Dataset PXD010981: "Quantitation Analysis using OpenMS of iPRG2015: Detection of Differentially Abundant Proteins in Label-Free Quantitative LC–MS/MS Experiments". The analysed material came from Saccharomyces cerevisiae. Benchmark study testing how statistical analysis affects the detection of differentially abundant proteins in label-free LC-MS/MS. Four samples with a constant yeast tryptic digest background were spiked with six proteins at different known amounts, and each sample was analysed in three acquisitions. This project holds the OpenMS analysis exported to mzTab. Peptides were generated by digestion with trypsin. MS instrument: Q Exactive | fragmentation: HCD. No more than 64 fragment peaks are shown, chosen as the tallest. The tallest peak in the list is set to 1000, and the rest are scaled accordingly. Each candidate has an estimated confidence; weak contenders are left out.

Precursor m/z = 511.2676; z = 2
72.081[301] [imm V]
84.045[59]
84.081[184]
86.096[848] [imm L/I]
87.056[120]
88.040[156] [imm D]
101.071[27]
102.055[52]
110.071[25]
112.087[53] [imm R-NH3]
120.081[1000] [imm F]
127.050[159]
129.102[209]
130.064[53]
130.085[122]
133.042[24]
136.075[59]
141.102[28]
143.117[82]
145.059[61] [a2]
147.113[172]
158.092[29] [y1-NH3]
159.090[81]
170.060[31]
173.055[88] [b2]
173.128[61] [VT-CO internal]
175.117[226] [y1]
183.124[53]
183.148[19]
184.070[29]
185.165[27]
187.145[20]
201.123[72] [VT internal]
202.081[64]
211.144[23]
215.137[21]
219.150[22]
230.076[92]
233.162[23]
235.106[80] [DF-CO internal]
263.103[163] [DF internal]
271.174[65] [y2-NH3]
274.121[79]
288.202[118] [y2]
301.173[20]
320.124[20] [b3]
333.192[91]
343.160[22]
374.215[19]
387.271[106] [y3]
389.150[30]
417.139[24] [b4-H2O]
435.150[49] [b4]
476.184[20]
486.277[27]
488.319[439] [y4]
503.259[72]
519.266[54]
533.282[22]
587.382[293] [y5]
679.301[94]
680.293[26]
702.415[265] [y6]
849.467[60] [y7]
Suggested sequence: GDFDVTVLR (0.99)
Mods: none | Theoretical neutral mass: 1020.5240 Da | Explained intensity: 65% | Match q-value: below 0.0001 | Protein: DNA-directed RNA polymerase, mitochondrial (RPO41, P13433) | Position in protein: 1336-1344 | Precursor neutral mass: 1020.521 Da